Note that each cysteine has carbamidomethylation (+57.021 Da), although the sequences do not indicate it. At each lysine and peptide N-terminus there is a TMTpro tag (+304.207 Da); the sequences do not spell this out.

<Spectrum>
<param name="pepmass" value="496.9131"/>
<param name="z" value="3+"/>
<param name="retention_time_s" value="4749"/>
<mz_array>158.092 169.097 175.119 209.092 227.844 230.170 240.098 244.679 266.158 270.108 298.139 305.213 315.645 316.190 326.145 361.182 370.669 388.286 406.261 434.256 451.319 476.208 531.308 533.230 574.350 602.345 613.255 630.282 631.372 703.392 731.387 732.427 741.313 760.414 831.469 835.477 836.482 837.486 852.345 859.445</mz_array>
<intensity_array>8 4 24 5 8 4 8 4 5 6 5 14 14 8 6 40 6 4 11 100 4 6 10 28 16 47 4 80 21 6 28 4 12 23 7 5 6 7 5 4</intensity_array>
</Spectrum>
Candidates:
- EPAEQPGDGER (0.99)
Chemical formula: C55[13C]7H98N16[15N]2O24 | Share of listed intensity explained: 78% | Bond coverage: 9 of 10 | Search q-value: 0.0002
Identified fragments:
ion	m/z
y1-NH3	158.092
int. PA	169.097
y1	175.119
int. PGD	270.108
int. PAE	298.139
whole tag	305.213
y6++	315.645
y3	361.182
y7-H2O++	370.669
a1	406.261
b1	434.256
y4	476.208
b2	531.308
y5	533.230
a3	574.350
b3	602.345
y6-NH3	613.255
y6	630.282
a4	703.392
b4	731.387
y7-NH3	741.313
b5	859.445

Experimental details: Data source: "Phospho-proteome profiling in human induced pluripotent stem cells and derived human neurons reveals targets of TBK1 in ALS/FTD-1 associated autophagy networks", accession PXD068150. The sample was obtained from Homo sapiens. Sample details: method: TMTpro 18-plex, Orbitrap HCD MS2. The enzyme used for digestion was trypsin. Fragmentation: HCD.